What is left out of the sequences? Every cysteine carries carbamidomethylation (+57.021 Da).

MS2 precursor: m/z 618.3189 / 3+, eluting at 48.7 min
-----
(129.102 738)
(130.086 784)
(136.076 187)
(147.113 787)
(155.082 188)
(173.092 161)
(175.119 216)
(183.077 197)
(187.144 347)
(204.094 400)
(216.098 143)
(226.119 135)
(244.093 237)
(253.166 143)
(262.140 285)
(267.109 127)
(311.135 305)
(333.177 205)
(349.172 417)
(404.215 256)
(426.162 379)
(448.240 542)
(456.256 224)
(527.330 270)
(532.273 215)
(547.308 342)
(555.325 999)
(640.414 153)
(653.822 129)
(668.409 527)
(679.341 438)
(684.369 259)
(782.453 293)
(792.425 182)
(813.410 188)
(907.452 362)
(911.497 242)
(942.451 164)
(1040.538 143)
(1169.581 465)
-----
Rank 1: IRDAVLNEEEHVVSDK, high
Mass error: +1.2 ppm
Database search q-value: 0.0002
Residues the ladder does not order: I1-A4
Assigned peaks: b5 (555.325) | y1 (147.113) | y1-NH3 (130.086) | y1-H2O (129.102) | y4 (448.240) | b6 (668.409) | b10 (1169.581) | y3 (349.172) | y5 (547.308) | b7 (782.453) | y2 (262.140) | a5 (527.330) | y6 (684.369) | b8 (911.497) | internal NE (244.093) | b4 (456.256) | y7 (813.410) | y8 (942.451) | a6 (640.414) | b2-NH3 (253.166) | b9 (1040.538) | internal NE-CO (216.098) | b11++ (653.822) | internal EH (267.109)

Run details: Proteins were digested with trypsin. The peptides were measured on Q Exactive.